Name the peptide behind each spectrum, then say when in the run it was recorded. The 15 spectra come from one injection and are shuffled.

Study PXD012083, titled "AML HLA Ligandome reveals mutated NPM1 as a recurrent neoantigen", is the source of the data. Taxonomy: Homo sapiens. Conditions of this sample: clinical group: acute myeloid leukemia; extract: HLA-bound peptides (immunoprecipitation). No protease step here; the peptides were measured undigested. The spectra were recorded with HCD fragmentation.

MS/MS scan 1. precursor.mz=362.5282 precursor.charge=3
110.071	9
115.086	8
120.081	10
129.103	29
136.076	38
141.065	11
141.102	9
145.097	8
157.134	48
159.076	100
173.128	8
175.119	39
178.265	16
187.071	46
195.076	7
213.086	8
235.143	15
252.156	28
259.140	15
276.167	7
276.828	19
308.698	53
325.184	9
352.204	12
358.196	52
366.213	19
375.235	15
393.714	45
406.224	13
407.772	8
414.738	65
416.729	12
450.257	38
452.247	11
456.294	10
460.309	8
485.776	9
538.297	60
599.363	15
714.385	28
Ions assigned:
159.076: a2
187.071: b2
213.086: int. PD
276.828: y7^3
308.698: y5^2
366.213: y6^2
406.224: y7-NH3^2
414.738: y7^2
450.257: y8^2
485.776: y9^2
599.363: y5-NH3
714.385: y6-NH3
Call: DAAPDATRRL
Match confidence: high, 99%
RT (min): 33.4

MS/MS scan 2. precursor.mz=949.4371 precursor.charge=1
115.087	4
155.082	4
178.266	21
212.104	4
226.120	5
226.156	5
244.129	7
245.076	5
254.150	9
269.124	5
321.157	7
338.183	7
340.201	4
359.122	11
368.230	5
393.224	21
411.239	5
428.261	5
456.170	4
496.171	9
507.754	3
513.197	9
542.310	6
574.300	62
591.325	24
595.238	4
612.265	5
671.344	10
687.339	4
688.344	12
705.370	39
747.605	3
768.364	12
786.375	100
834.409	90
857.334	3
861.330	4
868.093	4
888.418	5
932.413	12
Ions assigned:
155.082: int. PG
212.104: int. NP
245.076: b2
254.150: int. PGV
269.124: int. NPG
338.183: y2
359.122: b3
456.170: b4
496.171: b5-NH3
513.197: b5
574.300: y5-NH3
591.325: y5
595.238: b6-NH3
612.265: b6
688.344: y6-NH3
705.370: y6
768.364: b7
834.409: y7
932.413: p-NH3
Call: DENPGVRY
Match confidence: high, 99%
RT (min): 38.9

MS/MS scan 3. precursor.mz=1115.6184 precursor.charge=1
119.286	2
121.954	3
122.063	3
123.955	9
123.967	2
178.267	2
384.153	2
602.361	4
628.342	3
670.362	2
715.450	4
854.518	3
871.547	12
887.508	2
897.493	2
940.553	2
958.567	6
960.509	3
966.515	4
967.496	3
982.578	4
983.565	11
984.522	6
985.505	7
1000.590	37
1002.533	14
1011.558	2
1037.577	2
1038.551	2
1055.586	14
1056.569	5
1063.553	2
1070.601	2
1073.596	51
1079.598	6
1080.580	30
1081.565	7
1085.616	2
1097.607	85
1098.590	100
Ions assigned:
602.361: y5
670.362: b5
715.450: y6
854.518: y7-NH3
871.547: y7
897.493: b7
966.515: b8-H2O
967.496: b8-NH3
982.578: y8-H2O
983.565: y8-NH3
984.522: b8
1000.590: y8
1097.607: p-H2O
1098.590: p-NH3
Call: DERLRINSL
Match confidence: high, 99%
RT (min): 58.8

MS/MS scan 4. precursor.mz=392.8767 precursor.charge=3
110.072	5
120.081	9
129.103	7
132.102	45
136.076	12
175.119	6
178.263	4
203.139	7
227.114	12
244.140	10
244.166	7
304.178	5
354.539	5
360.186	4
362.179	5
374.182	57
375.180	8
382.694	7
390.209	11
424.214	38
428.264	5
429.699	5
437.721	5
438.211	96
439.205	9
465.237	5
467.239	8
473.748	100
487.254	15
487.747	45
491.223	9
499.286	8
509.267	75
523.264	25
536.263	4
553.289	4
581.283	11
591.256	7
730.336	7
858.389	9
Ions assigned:
132.102: y1
203.139: y2
227.114: b2-NH3
244.140: b2
374.182: b6^2
375.180: b3
429.699: b7-NH3^2
438.211: b7^2
487.747: b8^2
523.264: b9^2
591.256: b5
730.336: b6-NH3
858.389: b7-NH3
Call: SRMSERQVAL
Match confidence: high, 99%
RT (min): 39.3

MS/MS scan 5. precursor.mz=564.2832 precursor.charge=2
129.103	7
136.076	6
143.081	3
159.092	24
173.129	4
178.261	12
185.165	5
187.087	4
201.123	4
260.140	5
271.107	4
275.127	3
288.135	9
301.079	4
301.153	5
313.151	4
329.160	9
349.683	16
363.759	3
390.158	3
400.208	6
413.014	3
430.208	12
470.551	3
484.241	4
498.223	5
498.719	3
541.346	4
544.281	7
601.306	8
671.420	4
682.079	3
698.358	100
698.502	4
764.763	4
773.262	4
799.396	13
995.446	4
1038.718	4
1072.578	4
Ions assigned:
143.081: b2
159.092: imm(W)
260.140: int. WT-CO
288.135: int. WT
301.153: y6^2
313.151: int. GPAS
329.160: b3
349.683: y7^2
400.208: y8^2
430.208: b4
484.241: y9-H2O^2
544.281: y5
601.306: y6
698.358: y7
799.396: y8
Call: AAWTPGPASNR
Match confidence: high, 99%
RT (min): 41.9

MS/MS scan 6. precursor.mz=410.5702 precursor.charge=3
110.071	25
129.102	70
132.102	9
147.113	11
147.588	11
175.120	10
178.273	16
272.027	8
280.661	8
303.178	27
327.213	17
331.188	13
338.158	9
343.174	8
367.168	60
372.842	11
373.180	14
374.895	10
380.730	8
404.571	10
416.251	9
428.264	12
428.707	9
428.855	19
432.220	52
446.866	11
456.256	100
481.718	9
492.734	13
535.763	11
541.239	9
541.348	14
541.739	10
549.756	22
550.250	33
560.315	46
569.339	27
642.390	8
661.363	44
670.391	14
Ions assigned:
175.120: y1
280.661: y4^2
303.178: y2
327.213: b3
331.188: y5^2
404.571: p-H2O^3
428.264: a4
432.220: y3
456.256: b4
541.348: a5
560.315: y4
569.339: b5
642.390: a6
661.363: y5
670.391: b6
Call: RVAEITKEQR
Match confidence: high, 99%
RT (min): 14.0

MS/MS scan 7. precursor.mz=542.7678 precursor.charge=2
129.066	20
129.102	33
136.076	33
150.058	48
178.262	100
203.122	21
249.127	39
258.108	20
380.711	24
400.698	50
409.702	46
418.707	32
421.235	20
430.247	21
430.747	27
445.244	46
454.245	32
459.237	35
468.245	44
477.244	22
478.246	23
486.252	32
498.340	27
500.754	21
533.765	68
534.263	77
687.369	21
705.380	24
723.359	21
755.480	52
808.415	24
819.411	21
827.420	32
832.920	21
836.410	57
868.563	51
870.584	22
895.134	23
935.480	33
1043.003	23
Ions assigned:
136.076: imm(Y)
150.058: y1
249.127: y2
258.108: b2
409.702: b6-H2O^2
418.707: b6^2
459.237: b7-H2O^2
468.245: b7^2
478.246: y7^2
533.765: p-H2O^2
534.263: p-H2O^2+i
808.415: a6
827.420: y6
836.410: b6
935.480: b7
Call: EQYRKMVM
Match confidence: high, 99%
RT (min): 38.7

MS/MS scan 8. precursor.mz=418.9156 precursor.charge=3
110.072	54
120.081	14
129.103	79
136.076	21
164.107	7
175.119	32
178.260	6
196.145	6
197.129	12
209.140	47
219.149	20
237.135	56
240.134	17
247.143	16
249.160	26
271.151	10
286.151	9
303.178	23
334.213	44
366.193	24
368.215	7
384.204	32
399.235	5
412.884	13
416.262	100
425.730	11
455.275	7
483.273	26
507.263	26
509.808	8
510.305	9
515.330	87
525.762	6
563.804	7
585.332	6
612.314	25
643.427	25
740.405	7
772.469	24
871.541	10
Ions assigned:
110.072: imm(H)
120.081: imm(F)
175.119: y1
209.140: a2
219.149: int. VF-CO
237.135: b2
247.143: int. VF
286.151: y2-NH3
303.178: y2
366.193: b3-H2O
384.204: b3
399.235: y3-NH3
416.262: y3
455.275: a4
483.273: b4
509.808: y8^2
515.330: y4
612.314: b5
643.427: y5
740.405: b6
772.469: y6
871.541: y7
Call: HVFVEKVLQR
Match confidence: high, 99%
RT (min): 46.5

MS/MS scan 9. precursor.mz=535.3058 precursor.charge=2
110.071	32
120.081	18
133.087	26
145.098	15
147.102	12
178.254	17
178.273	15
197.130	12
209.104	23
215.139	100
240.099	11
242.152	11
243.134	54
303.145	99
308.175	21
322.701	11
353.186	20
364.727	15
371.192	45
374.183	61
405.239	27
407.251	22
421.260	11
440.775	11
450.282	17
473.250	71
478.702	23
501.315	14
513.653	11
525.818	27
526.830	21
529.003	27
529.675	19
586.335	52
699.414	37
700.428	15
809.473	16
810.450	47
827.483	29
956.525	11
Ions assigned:
110.071: imm(H)
120.081: imm(F)
209.104: int. AH
215.139: a2
242.152: int. QL
243.134: b2
303.145: y2
308.175: int. VAH
353.186: b3-H2O
371.192: b3
374.183: y3
473.250: y4
586.335: y5
699.414: y6
810.450: y7-NH3
827.483: y7
956.525: y8
Call: LEQLIVAHF
Match confidence: high, 99%
RT (min): 84.3

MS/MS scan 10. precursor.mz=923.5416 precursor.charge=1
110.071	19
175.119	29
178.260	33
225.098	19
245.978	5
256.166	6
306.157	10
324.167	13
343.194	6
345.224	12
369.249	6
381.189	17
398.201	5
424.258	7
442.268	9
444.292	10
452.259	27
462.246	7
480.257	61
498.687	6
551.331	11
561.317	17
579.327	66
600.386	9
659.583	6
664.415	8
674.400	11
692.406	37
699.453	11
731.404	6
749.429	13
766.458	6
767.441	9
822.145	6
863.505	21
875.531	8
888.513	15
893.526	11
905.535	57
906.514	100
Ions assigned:
110.071: imm(H)
175.119: y1
225.098: b2
256.166: int. VGV
324.167: b3
345.224: y3
369.249: int. GVVI
381.189: b4
444.292: y4
452.259: a5
462.246: b5-H2O
480.257: b5
551.331: a6
561.317: b6-H2O
579.327: b6
600.386: y6
664.415: a7
674.400: b7-H2O
692.406: b7
699.453: y7
749.429: b8
905.535: p-H2O
906.514: p-NH3
Call: HSVGVVIGR
Match confidence: high, 99%
RT (min): 35.1

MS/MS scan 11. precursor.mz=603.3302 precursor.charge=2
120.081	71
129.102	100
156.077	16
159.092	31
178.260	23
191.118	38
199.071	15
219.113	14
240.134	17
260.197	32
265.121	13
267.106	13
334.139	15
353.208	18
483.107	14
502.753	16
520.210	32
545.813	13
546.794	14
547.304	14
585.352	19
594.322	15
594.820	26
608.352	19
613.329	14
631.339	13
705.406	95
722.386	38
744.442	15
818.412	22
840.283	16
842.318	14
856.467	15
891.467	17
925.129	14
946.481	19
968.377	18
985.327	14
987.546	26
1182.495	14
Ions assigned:
120.081: imm(F)
191.118: a2
219.113: b2
260.197: y2
334.139: b3
594.322: p-H2O^2
594.820: p-NH3^2
613.329: y5-H2O
631.339: y5
818.412: b7
987.546: y8
Call: FADKLNEQKL
Match confidence: high, 98%
RT (min): 49.1

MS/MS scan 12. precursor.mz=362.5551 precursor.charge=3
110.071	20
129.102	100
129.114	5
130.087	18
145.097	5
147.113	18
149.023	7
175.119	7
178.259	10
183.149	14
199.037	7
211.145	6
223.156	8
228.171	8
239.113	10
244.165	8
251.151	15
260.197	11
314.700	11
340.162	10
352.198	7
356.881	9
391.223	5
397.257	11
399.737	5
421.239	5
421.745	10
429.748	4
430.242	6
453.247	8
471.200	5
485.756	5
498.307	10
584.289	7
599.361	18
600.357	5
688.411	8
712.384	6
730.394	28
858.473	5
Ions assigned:
110.071: imm(H)
129.102: y1-H2O
130.087: y1-NH3
147.113: y1
211.145: b2-NH3
228.171: b2
260.197: y2
340.162: int. TTH
352.198: int. THL
356.881: p-NH3^3
397.257: y3
421.239: y7-NH3^2
429.748: y7^2
453.247: int. TTHL
471.200: int. MTTH
498.307: y4
712.384: y6-H2O
730.394: y6
Call: KVKMTTHLK
Match confidence: high, 99%
RT (min): 11.2

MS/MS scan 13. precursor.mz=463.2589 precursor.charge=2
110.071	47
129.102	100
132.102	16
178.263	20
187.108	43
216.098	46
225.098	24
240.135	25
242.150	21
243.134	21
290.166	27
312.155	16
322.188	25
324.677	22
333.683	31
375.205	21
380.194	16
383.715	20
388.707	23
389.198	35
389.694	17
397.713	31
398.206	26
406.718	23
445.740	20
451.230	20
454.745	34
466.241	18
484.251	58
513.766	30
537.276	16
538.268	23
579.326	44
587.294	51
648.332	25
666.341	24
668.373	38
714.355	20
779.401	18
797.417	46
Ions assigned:
110.071: imm(H)
132.102: y1
216.098: int. SQ
225.098: int. HS
240.135: b2-H2O
242.150: y2-H2O
243.134: y2-NH3
290.166: b5^2
312.155: b3-NH3
322.188: int. AIH
324.677: b6-H2O^2
333.683: b6^2
388.707: b7-H2O^2
389.198: b7-NH3^2
397.713: b7^2
451.230: int. EAIH
454.745: p-NH3^2
466.241: y4-H2O
484.251: y4
579.326: b5
668.373: y6
779.401: y7-H2O
797.417: y7
Call: KEAIHSQL
Match confidence: high, 99%
RT (min): 24.9

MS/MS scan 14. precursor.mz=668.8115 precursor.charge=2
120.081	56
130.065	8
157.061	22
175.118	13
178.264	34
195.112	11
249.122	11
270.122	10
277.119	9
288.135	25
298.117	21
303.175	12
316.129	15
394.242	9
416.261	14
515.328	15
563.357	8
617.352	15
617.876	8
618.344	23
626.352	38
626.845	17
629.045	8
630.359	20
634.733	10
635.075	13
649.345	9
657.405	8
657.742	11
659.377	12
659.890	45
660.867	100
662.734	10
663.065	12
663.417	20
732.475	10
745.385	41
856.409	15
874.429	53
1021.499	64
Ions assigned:
120.081: imm(F)
175.118: y1
249.122: int. FE-CO
277.119: int. FE
288.135: a2
298.117: b2-H2O
303.175: y2
316.129: b2
416.261: y3
515.328: y4
630.359: y5
745.385: y6
856.409: y7-H2O
874.429: y7
1021.499: y8
Call: EWFEDDVIQR
Match confidence: high, 99%
RT (min): 78.1

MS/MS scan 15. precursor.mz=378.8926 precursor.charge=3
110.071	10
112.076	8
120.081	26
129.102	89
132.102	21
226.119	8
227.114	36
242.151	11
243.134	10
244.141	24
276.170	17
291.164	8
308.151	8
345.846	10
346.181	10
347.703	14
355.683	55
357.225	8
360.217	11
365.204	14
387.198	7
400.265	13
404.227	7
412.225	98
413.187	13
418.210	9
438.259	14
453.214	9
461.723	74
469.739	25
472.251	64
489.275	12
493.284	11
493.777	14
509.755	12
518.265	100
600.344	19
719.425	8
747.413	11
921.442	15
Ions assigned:
120.081: imm(F)
132.102: y1
227.114: b2-NH3
242.151: y2-H2O
243.134: y2-NH3
244.141: b2
357.225: b3
365.204: b6-H2O^2
404.227: int. FKQ
438.259: b7^2
472.251: b4
493.284: b8-H2O^2
493.777: b8-NH3^2
600.344: b5
719.425: a6
747.413: b6
Call: SRLDKFKQL
Match confidence: high, 99%
RT (min): 44.7